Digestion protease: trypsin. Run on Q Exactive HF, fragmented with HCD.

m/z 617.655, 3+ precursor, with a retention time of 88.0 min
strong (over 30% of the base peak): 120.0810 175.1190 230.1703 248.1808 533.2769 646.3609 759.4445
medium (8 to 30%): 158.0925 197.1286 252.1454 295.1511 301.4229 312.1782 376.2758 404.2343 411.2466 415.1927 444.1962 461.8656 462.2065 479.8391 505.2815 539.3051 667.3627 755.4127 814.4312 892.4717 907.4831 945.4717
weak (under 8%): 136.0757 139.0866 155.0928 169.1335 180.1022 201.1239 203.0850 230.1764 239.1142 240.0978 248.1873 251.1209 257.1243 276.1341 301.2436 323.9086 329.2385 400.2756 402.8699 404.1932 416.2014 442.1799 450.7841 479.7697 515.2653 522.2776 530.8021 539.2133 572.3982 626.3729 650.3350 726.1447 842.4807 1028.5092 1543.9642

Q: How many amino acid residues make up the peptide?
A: Residue count: 13.

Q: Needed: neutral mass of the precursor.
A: Computed: 1849.943 Da. Method: (m/z − 1.00728) × 3.

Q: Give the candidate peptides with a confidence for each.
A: (tmt)-SSEILM(ox)MFQQVHR
Match confidence: 0.98

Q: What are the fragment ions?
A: 120.0810 is immonium F, 158.0925 is y(1)-NH3, 175.1190 is y(1), 230.1703 is tag ion, 257.1243 is internal-QQ, 276.1341 is internal-FQ, 295.1511 is y(2)-NH3, 312.1782 is y(2), 404.1932 is internal-FQQ, 404.2343 is b(2), 411.2466 is y(3), 505.2815 is a(3), 515.2653 is b(3)-H2O, 522.2776 is y(4)-NH3, 533.2769 is b(3), 539.3051 is y(4), 646.3609 is b(4), 650.3350 is y(5)-NH3, 667.3627 is y(5), 759.4445 is b(5), 814.4312 is y(6), 842.4807 is b(6)-CH4SO, 945.4717 is y(7), 1028.5092 is y(8)-CH4SO

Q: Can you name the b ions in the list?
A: b2, b3, b4 and b5.

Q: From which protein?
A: E3 ubiquitin-protein ligase TRIM37 (Trim37, Q6PCX9), residues 241 to 253.

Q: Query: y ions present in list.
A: y1, y2, y3, y4, y5, y6 and y7.

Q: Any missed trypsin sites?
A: It has none.